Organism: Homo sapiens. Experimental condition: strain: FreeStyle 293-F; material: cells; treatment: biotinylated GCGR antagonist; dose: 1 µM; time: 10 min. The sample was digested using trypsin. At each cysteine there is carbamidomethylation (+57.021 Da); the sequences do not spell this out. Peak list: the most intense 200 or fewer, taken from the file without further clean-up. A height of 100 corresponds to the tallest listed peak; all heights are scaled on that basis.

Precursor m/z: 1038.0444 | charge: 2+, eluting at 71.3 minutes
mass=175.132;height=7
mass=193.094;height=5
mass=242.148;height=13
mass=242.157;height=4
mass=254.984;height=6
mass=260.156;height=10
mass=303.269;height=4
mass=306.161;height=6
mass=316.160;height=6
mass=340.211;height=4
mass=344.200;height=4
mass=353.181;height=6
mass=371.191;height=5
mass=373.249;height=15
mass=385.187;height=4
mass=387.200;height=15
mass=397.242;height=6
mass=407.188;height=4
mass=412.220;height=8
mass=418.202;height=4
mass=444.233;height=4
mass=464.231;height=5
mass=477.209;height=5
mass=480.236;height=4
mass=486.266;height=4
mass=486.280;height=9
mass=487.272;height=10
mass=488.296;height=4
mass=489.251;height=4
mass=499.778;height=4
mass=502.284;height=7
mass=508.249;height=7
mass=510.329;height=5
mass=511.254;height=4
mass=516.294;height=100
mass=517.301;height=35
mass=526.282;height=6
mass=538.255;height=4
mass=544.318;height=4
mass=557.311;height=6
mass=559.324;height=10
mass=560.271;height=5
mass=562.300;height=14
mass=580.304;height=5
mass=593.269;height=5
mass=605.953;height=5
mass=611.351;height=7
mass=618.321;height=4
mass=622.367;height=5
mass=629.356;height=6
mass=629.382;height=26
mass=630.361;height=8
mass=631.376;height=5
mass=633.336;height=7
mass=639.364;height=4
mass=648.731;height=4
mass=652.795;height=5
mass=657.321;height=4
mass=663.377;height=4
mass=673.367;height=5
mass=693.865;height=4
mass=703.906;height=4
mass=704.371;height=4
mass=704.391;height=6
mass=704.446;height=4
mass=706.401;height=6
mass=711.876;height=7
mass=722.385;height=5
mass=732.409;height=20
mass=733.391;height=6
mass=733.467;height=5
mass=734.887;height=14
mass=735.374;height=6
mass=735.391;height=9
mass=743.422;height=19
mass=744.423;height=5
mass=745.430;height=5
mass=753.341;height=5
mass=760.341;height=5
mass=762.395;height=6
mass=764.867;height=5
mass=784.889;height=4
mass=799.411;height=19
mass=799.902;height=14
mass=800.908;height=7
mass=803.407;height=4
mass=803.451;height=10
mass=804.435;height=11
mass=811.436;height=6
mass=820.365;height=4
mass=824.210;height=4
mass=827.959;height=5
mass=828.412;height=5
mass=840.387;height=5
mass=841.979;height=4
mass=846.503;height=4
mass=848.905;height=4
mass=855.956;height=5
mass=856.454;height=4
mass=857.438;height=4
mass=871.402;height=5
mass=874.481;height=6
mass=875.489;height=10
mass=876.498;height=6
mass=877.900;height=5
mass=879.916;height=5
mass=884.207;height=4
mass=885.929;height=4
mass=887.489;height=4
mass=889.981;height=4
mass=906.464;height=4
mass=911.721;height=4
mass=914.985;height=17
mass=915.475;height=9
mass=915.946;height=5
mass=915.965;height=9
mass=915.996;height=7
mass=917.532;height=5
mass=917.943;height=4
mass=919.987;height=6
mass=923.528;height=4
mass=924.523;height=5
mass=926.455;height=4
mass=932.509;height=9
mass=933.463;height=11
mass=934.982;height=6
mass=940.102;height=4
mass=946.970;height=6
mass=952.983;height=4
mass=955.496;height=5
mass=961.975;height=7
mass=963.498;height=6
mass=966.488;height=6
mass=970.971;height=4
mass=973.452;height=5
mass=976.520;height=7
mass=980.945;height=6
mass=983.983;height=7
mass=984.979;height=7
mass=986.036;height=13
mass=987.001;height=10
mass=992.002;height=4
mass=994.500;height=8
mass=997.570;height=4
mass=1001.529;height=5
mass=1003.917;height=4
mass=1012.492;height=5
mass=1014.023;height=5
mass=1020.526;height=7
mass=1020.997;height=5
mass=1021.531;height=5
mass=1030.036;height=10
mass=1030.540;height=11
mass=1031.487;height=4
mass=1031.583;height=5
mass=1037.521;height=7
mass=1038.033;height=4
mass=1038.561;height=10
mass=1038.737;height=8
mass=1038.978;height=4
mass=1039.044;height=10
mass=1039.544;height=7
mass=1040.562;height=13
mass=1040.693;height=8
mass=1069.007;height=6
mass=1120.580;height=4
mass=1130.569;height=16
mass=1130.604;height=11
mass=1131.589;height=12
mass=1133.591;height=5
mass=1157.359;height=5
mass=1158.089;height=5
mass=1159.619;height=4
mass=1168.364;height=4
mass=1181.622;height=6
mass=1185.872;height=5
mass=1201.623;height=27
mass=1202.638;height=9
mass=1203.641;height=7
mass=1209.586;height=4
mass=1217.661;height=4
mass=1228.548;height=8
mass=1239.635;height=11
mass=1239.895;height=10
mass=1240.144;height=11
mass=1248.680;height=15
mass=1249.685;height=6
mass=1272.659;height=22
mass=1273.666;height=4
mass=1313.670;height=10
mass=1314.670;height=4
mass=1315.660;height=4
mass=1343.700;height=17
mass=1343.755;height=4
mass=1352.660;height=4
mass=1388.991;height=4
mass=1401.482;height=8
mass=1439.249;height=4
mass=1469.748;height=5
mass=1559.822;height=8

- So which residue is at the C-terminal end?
  The residue is arginine (R).

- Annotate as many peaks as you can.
  AAV internal 242.148; y2 306.161; b3 344.200; PFAA internal 387.200; y4 516.294; y4 isotope 517.301; PFAAVA internal 557.311; b5 562.300; y5 629.382; b6 633.336; b7 732.409; y6 743.422; y6 isotope 744.423; b8 803.451; b9 874.481; y17-NH3(2+) 906.464; y17(2+) 914.985; y9 1130.569; y10 1201.623; y11 1272.659; y11 isotope 1273.666; b13-NH3 1315.660; y12 1343.700; b15 1559.822

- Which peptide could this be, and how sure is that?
  FVPFAAVAAANCINIPLMR - 99%

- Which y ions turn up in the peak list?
  y2, y4, y5, y6, y9, y10, y11, y12 and y17.

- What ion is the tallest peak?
  At m/z 516.294 the ion is y4, which denotes the last 4 residues (PLMR), charge 1+.